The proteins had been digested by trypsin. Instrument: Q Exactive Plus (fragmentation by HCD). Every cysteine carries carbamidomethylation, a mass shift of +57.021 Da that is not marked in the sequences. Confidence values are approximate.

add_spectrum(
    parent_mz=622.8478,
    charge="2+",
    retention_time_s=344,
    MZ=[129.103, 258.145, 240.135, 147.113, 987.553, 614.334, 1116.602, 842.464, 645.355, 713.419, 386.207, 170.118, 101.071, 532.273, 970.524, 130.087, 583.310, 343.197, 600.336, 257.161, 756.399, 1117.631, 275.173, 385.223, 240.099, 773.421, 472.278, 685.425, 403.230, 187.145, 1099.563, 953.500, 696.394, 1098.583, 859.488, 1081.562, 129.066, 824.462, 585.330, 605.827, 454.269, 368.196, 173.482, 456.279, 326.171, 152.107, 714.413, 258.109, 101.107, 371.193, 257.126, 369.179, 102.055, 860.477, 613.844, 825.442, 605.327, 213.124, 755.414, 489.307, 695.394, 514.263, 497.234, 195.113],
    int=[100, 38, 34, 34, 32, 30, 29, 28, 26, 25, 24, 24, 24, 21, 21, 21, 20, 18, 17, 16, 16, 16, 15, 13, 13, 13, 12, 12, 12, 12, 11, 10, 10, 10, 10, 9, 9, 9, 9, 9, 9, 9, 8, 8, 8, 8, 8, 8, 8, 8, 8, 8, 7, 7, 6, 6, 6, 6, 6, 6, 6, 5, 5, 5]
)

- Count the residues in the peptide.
  Length: 9 residues.

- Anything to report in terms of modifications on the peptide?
  Yes, this peptide has hydroxyisobutyrylation on K3.

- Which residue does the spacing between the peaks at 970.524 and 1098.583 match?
  Spacing 128.059 -> glutamine (Q), residue mass 128.059.

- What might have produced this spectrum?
  KEK(hib)QIEQQK
How sure: 0.90
Could also be: none close

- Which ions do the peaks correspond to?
  101.071,immonium Q
101.107,a1+
102.055,immonium E
129.103,y1-H2O+
130.087,y1-NH3+
147.113,y1+
240.099,int. EQ-H2O
240.135,b2-H2O+
257.126,int. QQ
257.161,y2-H2O+
258.109,int. EQ
258.145,b2+
275.173,y2+
343.197,int. K(hib)Q
371.193,int. QIE
385.223,y3-H2O+
386.207,y3-NH3+
403.230,y3+
454.269,b3-H2O+
472.278,b3+
514.263,y4-H2O+
532.273,y4+
583.310,b4-NH3+
585.330,int. EK(hib)QI
600.336,b4+
613.844,precursor-H2O++
614.334,precursor-NH3++
645.355,y5+
685.425,a5+
696.394,b5-NH3+
713.419,b5+
755.414,y6-H2O+
756.399,y6-NH3+
773.421,y6+
825.442,b6-NH3+
842.464,b6+
953.500,b7-NH3+
970.524,b7+
987.553,y7+
1081.562,b8-NH3+
1098.583,b8+
1099.563,y8-NH3+
1116.602,y8+